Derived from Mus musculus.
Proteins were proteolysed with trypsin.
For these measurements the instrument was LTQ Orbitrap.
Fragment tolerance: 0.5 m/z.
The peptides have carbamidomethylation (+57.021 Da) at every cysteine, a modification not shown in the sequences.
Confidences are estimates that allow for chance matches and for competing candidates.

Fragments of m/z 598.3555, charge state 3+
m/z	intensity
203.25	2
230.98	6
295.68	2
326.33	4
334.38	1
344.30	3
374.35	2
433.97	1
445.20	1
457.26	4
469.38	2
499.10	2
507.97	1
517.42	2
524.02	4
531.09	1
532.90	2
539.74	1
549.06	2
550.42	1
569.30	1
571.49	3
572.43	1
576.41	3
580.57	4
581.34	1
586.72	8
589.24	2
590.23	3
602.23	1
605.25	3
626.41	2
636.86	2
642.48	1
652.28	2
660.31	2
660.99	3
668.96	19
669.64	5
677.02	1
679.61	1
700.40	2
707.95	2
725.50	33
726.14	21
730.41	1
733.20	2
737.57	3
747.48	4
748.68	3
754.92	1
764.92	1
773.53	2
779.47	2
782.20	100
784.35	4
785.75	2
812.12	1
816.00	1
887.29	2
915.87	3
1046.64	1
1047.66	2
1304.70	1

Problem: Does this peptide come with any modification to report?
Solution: Affirmative: a heavy SILAC label on R6 and a heavy SILAC label on K16.

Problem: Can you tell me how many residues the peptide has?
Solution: It contains 16 residues.

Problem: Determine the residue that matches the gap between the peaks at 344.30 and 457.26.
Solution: The gap amounts to 112.96; the matching residue is leucine or isoleucine (L/I) at residue mass 113.08.

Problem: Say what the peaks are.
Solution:
524.02,y10^2+
605.25,y11^2+ +R(+6)
668.96,y12^2+ +Q
725.50,y13^2+ +L
782.20,y14^2+ +L
230.98,b2 +TE
344.30,b3 +L
457.26,b4 +L
747.48,b6 +QR(+6)
517.42,y5-H2O
203.25,a2

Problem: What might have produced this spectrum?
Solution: TELLQR(+6)PGIEDVAVLK(+6)
Confidence: 0.99

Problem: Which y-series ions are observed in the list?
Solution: y10, y11, y12, y13 and y14.